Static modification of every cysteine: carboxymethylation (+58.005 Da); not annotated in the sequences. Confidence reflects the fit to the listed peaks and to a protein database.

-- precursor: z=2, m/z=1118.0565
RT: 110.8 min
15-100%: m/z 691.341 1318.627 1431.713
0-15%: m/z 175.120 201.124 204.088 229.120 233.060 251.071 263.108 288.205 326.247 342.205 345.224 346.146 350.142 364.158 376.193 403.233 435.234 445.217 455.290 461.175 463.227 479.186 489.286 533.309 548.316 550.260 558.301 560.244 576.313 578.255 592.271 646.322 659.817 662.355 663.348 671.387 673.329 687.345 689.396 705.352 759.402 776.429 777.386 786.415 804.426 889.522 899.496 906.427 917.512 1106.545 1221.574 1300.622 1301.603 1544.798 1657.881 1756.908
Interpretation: DLSM[Dioxidation]VILLPDSIEDESTGLR
Confidence: 0.90
Modifications: dioxidation on M4
Formula: C94H159N23O37S
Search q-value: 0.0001
Fragment assignments:
  175.120 y1
  288.205 y2
  345.224 y3
  533.309 y5
  662.355 y6
  777.386 y7
  906.427 y8
  1106.545 y10
  1221.574 y11
  1318.627 y12
  659.817 y12++
  1431.713 y13
  1544.798 y14
  1657.881 y15
  229.120 b2
  479.186 b4
  578.255 b5
  691.341 b6
  804.426 b7
  917.512 b8
  1300.622 y12-H2O
  1301.603 y12-NH3
  461.175 b4-H2O
  560.244 b5-H2O
  673.329 b6-H2O
  786.415 b7-H2O
  899.496 b8-H2O
  201.124 a2
  550.260 a5
  663.348 a6
  776.429 a7
  889.522 a8
  233.060 int(SM[Dioxidation]-H2O)
  251.071 int(SM[Dioxidation])
  263.108 int(M[Dioxidation]V)
  326.247 int(VIL)
  346.146 int(LSM[Dioxidation]-H2O)
  350.142 int(SM[Dioxidation]V)
  364.158 int(LSM[Dioxidation])
  376.193 int(M[Dioxidation]VI)
  463.227 int(LSM[Dioxidation]V)

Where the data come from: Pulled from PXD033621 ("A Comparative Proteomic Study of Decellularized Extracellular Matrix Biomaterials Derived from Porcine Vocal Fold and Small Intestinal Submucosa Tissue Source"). The biological material was derived from Sus scrofa. Recorded for this sample: material: small intestinal submucosa; treatment: decellularized (commercial). The peptides come from proteins digested with trypsin. The measurements were made on Orbitrap Fusion.